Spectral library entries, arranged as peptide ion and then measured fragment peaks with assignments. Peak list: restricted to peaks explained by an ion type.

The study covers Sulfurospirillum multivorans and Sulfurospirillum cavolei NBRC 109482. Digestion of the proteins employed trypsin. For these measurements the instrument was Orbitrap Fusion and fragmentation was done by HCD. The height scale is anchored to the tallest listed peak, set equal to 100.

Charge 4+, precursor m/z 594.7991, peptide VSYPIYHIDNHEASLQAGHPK
129.102 ... 46 y_1-H2O
136.076 ... 100 immonium Y
147.113 ... 11 y_1
159.113 ... 38 a_2
183.149 ... 30 int(PI-CO)
187.108 ... 31 b_2
211.144 ... 19 int(PI)
223.108 ... 53 int(SY-CO)
226.155 ... 9 y_2-H2O
233.129 ... 6 int(YP-CO)
244.166 ... 51 y_2
251.103 ... 10 int(SY)
261.124 ... 6 int(YP)
301.130 ... 6 int(YH)
332.161 ... 9 b_3-H2O
374.208 ... 10 int(YPI)
414.214 ... 6 int(IYH)
438.246 ... 11 y_4
509.284 ... 24 y_5
511.268 ... 7 int(PIYH)
606.296 ... 6 y_16^3+
620.316 ... 8 y_6-NH3
624.352 ... 6 int(PIYHI)
637.343 ... 21 y_6
644.825 ... 9 y_12^2+
676.343 ... 75 y_18^3+
702.338 ... 7 y_13^2+
730.697 ... 18 y_19^3+
739.379 ... 8 int(PIYHID)
750.426 ... 10 y_7
758.881 ... 13 y_14^2+
827.409 ... 29 y_15^2+
837.460 ... 25 y_8
900.431 ... 7 y_16-NH3^2+
908.497 ... 34 y_9
908.942 ... 41 y_16^2+
965.484 ... 16 y_17^2+
1014.010 ... 35 y_18^2+
1037.540 ... 13 y_10
Confidence: 99%

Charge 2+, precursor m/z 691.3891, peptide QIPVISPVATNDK
129.102 ... 10 y_1-H2O
147.113 ... 3 y_1
169.134 ... 47 int(PV-CO)
197.129 ... 75 int(PV)
201.123 ... 3 int(IS)
214.155 ... 100 a_2
224.140 ... 19 b_2-H2O
225.124 ... 5 b_2-NH3
242.150 ... 23 b_2
262.140 ... 2 y_2
268.166 ... 1 int(PVA)
284.161 ... 3 int(SPV)
310.213 ... 13 int(IPV)
322.176 ... 7 b_3-NH3
355.198 ... 2 int(SPVA)
372.698 ... 3 y_7^2+
376.183 ... 4 y_3
397.245 ... 12 int(PVIS)
420.261 ... 2 b_4-H2O
421.245 ... 7 b_4-NH3
438.272 ... 2 b_4
477.231 ... 10 y_4
548.269 ... 15 y_5
570.818 ... 23 y_11^2+
593.367 ... 3 int(PVISPV)
598.284 ... 4 int(PVATND)
647.337 ... 2 y_6
682.385 ... 2 prec-H2O^2+
726.380 ... 3 y_7-H2O
727.360 ... 2 y_7-NH3
744.390 ... 48 y_7
813.412 ... 4 y_8-H2O
831.422 ... 54 y_8
926.496 ... 2 y_9-H2O
944.506 ... 51 y_9
1043.575 ... 9 y_10
1122.618 ... 4 y_11-H2O
1123.607 ... 3 y_11-NH3
1140.627 ... 90 y_11
Confidence: 99%

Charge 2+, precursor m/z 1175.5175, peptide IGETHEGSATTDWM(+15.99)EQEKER
175.119 ... 9 y_1
432.256 ... 6 y_3
510.267 ... 5 a_5
520.252 ... 4 b_5-H2O
538.262 ... 13 b_5
561.300 ... 3 y_4
639.310 ... 5 a_6
667.305 ... 24 b_6
689.358 ... 7 y_5
724.327 ... 5 b_7
793.347 ... 2 b_8-H2O
811.359 ... 5 b_8
818.400 ... 4 y_6
864.383 ... 4 b_9-H2O
882.397 ... 9 b_9
901.440 ... 3 y_7-CH4SO
943.420 ... 5 y_16-CH4SO^2+
965.435 ... 7 y_7
975.418 ... 7 y_16^2+
975.918 ... 9 y_16^2+ 13C
983.442 ... 3 b_10
993.943 ... 5 y_17-CH4SO^2+
1025.946 ... 9 y_17^2+
1058.464 ... 3 y_18-CH4SO^2+
1084.488 ... 3 b_11
1087.521 ... 7 y_8-CH4SO
1090.464 ... 3 y_18^2+
1118.978 ... 4 y_19^2+
1143.517 ... 100 prec-CH4SO^2+
1151.516 ... 14 y_8
1166.510 ... 22 prec-H2O^2+
1199.518 ... 13 b_12
1367.588 ... 4 y_10
1404.640 ... 4 y_11-CH4SO
1468.640 ... 4 y_11
1475.679 ... 2 y_12-CH4SO
1619.731 ... 6 y_14-CH4SO
1683.729 ... 6 y_14
1748.778 ... 3 y_15-CH4SO
1812.773 ... 3 y_15
Confidence: 99%

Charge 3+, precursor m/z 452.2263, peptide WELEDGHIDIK
110.071 ... 28 immonium H
129.102 ... 80 y_1-H2O
130.086 ... 42 y_1-NH3
147.113 ... 81 y_1
159.092 ... 98 immonium W
242.186 ... 12 y_2-H2O
260.197 ... 100 y_2
288.134 ... 11 a_2
308.172 ... 5 int(GHI)
310.115 ... 13 int(DGH)
316.129 ... 12 b_2
341.698 ... 6 y_6^2+
366.177 ... 15 int(HID)
375.224 ... 15 y_3
423.199 ... 29 int(DGHI)
439.158 ... 9 int(EDGH)
454.727 ... 9 y_8-H2O^2+
488.308 ... 17 y_4
625.368 ... 5 y_5
682.389 ... 15 y_6
797.416 ... 27 y_7
908.449 ... 8 y_8-H2O
926.459 ... 24 y_8
Confidence: 99%

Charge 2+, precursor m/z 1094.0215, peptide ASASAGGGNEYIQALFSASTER
136.076 ... 11 immonium Y
159.076 ... 8 b_2
175.119 ... 18 y_1
212.103 ... 16 b_3-H2O
242.150 ... 7 int(IQ)
299.135 ... 18 b_4-H2O
317.146 ... 8 b_4
370.172 ... 12 b_5-H2O
405.209 ... 12 y_3
492.242 ... 32 y_4
563.279 ... 23 y_5
650.311 ... 74 y_6
797.379 ... 95 y_7
802.333 ... 18 b_10
910.464 ... 58 y_8
965.397 ... 11 b_11
981.501 ... 70 y_9
1109.559 ... 100 y_10
1222.644 ... 61 y_11
1385.707 ... 46 y_12
1514.747 ... 17 y_13
1628.800 ... 16 y_14
1685.810 ... 8 y_15
1799.856 ... 20 y_17
Confidence: 99%

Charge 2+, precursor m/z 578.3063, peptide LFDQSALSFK
120.081 ... 50 immonium F
129.102 ... 6 y_1-H2O
130.086 ... 3 y_1-NH3
147.113 ... 7 y_1
157.134 ... 2 int(AL-CO)
185.128 ... 2 int(AL)
201.123 ... 1 int(LS)
233.165 ... 79 a_2
235.108 ... 3 int(SF)
244.093 ... 5 int(DQ)
261.160 ... 17 b_2
263.103 ... 5 int(FD)
272.160 ... 2 int(SAL)
276.171 ... 1 y_2-H2O
294.181 ... 8 y_2
313.114 ... 2 int(DQS-H2O)
331.125 ... 2 int(DQS)
359.193 ... 1 int(SALS)
376.187 ... 7 b_3
381.213 ... 24 y_3
391.161 ... 3 int(FDQ)
402.162 ... 3 int(DQSA)
494.298 ... 10 y_4
504.246 ... 1 b_4
521.764 ... 2 y_9^2+
565.335 ... 11 y_5
634.358 ... 1 y_6-H2O
652.367 ... 26 y_6
662.315 ... 1 b_6
762.415 ... 3 y_7-H2O
763.399 ... 11 y_7-NH3
780.426 ... 20 y_7
877.442 ... 5 y_8-H2O
878.426 ... 5 y_8-NH3
895.453 ... 100 y_8
1024.510 ... 2 y_9-H2O
1042.521 ... 30 y_9
Confidence: 99%